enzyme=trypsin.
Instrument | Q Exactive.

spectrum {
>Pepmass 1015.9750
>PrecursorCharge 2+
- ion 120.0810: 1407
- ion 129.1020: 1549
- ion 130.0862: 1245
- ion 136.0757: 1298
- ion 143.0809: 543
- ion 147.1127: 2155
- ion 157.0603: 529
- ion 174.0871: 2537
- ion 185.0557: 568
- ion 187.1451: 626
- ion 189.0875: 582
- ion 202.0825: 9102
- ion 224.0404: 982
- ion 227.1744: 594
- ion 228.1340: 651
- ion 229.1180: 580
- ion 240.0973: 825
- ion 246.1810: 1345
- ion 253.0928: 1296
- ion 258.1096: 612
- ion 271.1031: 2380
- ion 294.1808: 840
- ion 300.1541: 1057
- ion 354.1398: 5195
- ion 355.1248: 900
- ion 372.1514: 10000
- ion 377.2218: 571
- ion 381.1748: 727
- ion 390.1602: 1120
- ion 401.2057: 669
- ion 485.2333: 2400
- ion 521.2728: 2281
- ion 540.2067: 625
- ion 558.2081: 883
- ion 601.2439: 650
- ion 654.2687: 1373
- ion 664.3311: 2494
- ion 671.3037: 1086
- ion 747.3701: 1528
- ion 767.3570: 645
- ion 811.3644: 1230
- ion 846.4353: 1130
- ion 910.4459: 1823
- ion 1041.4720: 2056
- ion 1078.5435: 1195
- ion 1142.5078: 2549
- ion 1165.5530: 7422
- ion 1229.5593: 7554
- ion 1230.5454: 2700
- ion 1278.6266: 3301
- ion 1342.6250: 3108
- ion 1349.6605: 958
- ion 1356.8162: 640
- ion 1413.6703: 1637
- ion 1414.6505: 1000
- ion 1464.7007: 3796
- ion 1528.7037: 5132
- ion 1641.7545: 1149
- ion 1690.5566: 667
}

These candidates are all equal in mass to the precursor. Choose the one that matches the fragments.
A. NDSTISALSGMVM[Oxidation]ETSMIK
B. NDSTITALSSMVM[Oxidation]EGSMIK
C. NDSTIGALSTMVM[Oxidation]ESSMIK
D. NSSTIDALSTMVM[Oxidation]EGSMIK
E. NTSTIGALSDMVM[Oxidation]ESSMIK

D. Count of matched b and y ions: 5 for A, 5 for B, 1 for C, 12 for D and 1 for E.

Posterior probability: 98%
Fragment ions: 129.1020 y1-H2O, 130.0862 y1-NH3, 147.1127 y1, 174.0871 a2, 185.0557 b2-NH3, 189.0875 internal-ST, 202.0825 b2, 229.1180 internal-ID, 271.1031 b3-H2O, 300.1541 internal-IDA, 372.1514 b4-H2O, 390.1602 b4, 485.2333 b5-H2O, 601.2439 b6-NH3, 664.3311 y6, 671.3037 b7-H2O, 747.3701 y7-CH4SO, 811.3644 y7, 846.4353 y8-CH4SO, 910.4459 y8, 1041.4720 y9, 1142.5078 y10, 1165.5530 y11-CH4SO, 1229.5593 y11, 1342.6250 y12, 1413.6703 y13, 1464.7007 y14-CH4SO, 1528.7037 y14